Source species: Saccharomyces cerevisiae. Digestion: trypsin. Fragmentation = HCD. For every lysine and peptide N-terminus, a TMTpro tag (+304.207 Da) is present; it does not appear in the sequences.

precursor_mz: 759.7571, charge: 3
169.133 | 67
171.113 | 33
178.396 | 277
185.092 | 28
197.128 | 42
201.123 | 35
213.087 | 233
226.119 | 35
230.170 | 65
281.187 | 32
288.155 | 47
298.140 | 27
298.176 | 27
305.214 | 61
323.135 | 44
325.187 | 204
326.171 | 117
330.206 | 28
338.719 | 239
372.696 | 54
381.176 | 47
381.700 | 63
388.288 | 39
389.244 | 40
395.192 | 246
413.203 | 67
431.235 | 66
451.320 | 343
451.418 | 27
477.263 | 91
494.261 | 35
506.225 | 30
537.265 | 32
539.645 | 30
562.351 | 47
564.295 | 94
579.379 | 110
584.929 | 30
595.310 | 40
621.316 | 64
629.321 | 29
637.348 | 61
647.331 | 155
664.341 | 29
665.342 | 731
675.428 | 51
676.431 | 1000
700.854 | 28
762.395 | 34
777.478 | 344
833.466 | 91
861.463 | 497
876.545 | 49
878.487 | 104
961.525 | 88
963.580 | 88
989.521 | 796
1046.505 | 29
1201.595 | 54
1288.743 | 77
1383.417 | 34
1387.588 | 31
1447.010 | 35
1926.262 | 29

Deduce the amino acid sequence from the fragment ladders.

With a charge of 3+, the precursor at m/z 759.7571 amounts to 2276.249 Da as a neutral molecule.

y ladder, starting at 19.018 for water plus a proton, read from the C-terminus:
y1 451.320: +432.302 = K(+304.21)
y2 579.379: +128.059 = Q
y3 676.431: +97.052 = P
y4 777.478: +101.047 = T
y5 876.545: +99.067 = V
y6 963.580: +87.035 = S
y ion 1288.743: +325.163 = an open gap
The gap from the last y ion to the whole peptide (MH+) is 988.51, which corresponds to an open gap

b fragments, read from the N-terminus, starting with one proton (1.007):
b2 477.263: +476.256 = a gap consistent with D + G, after taking off the terminal +304.21
b3 564.295: +87.032 = S
b4 665.342: +101.047 = T
b5 762.395: +97.053 = P
b6 861.463: +99.068 = V
b7 989.521: +128.058 = Q
b9 1201.595: +212.074 = a gap consistent with D + P

Across the two ladders, b 1201.595 to the complement of y 963.580: 113.09 = L/I

From these steps alone: [476.256]STPVQ[212.074]LSVTPQK. Read L as L or I.

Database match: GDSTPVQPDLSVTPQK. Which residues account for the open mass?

476.256 Da is [TMTpro]-GD, whose residues add up to 476.256.
212.074 Da is PD, whose residues add up to 212.080.
Peptide mass: 2276.251 Da (calculated).

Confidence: 99%
Peak assignments:
451.320	y1
579.379	y2
676.431	y3
338.719	y3(2+)
777.478	y4
389.244	y4(2+)
876.545	y5
963.580	y6
1288.743	y9
477.263	b2
564.295	b3
665.342	b4
762.395	b5
861.463	b6
989.521	b7
1201.595	b9
562.351	y2-NH3
330.206	y3-NH3(2+)
647.331	b4-H2O
637.348	a4
833.466	a6
961.525	a7
169.133	int(PV-CO)
185.092	int(PD-CO)
197.128	int(PV)
201.123	int(LS)
213.087	int(PD)
226.119	int(QP)
288.155	int(SVT)
298.176	int(TPV)
325.187	int(PVQ)
326.171	int(PDL)
413.203	int(PDLS)
537.265	int(PVQPD)
305.214	intact tag